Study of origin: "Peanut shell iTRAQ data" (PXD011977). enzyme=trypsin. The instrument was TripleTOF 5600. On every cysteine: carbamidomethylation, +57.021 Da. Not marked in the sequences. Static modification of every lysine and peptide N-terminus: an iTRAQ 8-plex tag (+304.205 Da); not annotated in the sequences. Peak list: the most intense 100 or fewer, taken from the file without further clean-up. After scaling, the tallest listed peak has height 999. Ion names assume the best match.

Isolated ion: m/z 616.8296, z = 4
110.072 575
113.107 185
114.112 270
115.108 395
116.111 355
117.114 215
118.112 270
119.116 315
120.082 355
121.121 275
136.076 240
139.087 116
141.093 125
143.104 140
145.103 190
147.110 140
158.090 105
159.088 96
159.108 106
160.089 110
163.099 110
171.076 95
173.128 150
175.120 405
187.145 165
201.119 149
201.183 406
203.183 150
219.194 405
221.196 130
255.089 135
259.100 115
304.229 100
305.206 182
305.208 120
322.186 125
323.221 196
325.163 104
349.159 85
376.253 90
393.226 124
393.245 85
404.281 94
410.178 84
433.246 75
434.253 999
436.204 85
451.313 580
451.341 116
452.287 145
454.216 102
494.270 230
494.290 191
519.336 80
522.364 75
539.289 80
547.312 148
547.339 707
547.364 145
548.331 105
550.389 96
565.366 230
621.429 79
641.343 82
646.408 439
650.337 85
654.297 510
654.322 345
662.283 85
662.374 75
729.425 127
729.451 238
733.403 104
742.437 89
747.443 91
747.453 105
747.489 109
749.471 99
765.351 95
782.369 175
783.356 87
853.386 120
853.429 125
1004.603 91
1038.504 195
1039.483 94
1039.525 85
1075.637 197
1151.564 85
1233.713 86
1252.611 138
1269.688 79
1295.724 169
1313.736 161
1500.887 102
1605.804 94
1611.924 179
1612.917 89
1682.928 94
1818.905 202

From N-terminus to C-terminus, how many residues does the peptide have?
It has 20 residues.

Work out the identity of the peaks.
| m/z | ion |
|---|---|
| 175.120 | y1 |
| 322.186 | y2 |
| 393.226 | y3 |
| 494.270 | y4 |
| 654.297 | y5 |
| 782.369 | y6 |
| 853.386 | y7 |
| 1151.564 | y10 |
| 1252.611 | y11 |
| 1818.905 | y17 |
| 434.253 | b1 |
| 547.339 | b2 |
| 646.408 | b3 |
| 747.453 | b4 |
| 1004.603 | b7 |
| 1075.637 | b8 |
| 1313.736 | b10 |
| 742.437 | b12 2+ |
| 1611.924 | b13 |
| 1682.928 | b14 |
| 158.090 | y1-NH3 |
| 729.451 | b4-H2O |
| 1295.724 | b10-H2O |
| 519.336 | a2 |
| 110.072 | imm(H) |
| 113.107 | reporter ion |
| 114.112 | reporter ion |
| 115.108 | reporter ion |
| 116.111 | reporter ion |
| 117.114 | reporter ion |
| 118.112 | reporter ion |
| 119.116 | reporter ion |
| 121.121 | reporter ion |
| 1612.917 | b13 13C |

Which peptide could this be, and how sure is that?
ELVTLSGAHTIGQAQCTAFR
Posterior probability: 0.99

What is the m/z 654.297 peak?
m/z 654.297 is labelled y5, which refers to the last 5 residues (CTAFR), charge 1+.